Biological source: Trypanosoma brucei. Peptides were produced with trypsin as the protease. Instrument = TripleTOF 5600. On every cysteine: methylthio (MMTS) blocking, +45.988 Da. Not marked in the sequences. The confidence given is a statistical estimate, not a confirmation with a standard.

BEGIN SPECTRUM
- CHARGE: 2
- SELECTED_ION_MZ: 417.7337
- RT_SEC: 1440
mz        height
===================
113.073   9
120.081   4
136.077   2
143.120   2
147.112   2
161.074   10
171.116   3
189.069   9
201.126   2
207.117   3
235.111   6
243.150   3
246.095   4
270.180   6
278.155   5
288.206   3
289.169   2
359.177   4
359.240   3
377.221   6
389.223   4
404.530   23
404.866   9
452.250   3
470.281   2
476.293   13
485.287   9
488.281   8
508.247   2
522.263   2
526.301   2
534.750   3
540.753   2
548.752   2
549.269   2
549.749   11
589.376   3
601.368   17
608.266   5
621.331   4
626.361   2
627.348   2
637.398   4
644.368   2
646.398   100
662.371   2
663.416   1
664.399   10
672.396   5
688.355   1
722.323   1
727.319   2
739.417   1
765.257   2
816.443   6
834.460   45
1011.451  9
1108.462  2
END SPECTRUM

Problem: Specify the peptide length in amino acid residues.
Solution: 8 amino acid residues.

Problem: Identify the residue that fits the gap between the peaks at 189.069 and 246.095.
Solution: gap=57.026; residue=glycine (G); residue mass=57.021

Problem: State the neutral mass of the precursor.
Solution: 833.453 Da = 2 × (m/z − 1.00728).

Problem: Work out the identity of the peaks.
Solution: 147.112 = y1, 278.155 = y2, 377.221 = y3, 476.293 = y4, 589.376 = y5, 646.398 = y6, 389.223 = y7^2, 189.069 = b2, 246.095 = b3, 359.177 = b4, 688.355 = b7, 161.074 = a2, 834.460 = precursor, 270.180 = int. GIV

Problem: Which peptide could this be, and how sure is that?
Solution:
  GMGIVVMK (confident)

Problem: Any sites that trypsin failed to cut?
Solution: No site was missed.